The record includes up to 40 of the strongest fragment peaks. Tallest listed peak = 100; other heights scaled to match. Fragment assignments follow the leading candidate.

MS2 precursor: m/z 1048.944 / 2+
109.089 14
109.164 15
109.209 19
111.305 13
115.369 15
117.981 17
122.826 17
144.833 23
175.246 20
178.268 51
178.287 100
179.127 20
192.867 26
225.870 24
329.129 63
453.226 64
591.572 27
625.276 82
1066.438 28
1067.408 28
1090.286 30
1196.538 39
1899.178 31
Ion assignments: b3 (329.129); y3 (453.226); y5 (625.276); y8 (1066.438)
Interpretation: PAC[Carbamidomethyl]VFNNVEYYDGDMFR
How sure: fairly confident, 90%
Runners-up: none found
Intensity explained: 31% | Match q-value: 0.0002 | Protein: Cysteine-rich motor neuron 1 protein (CRIM1, Q9NZV1) | Position in protein: 334-350 | Precursor neutral mass: 2095.873 Da | Residues the ladder does not order: P1-C3, V4-E9, Y10-D12, G13-D14, M15-R17

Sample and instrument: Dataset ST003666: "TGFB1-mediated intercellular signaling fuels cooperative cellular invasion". Organism(s): Homo sapiens. Conditioned media from leader and follower cultures; label-free LC-MS/MS proteomics on Orbitrap Fusion Lumos, searched against human UniProtKB/Swiss-Prot. Recorded for this sample: material: conditioned medium; strain: leader subpopulation. For digestion, trypsin was used. Recorded with HCD fragmentation (instrument: Thermo Orbitrap Fusion Lumos Tribrid).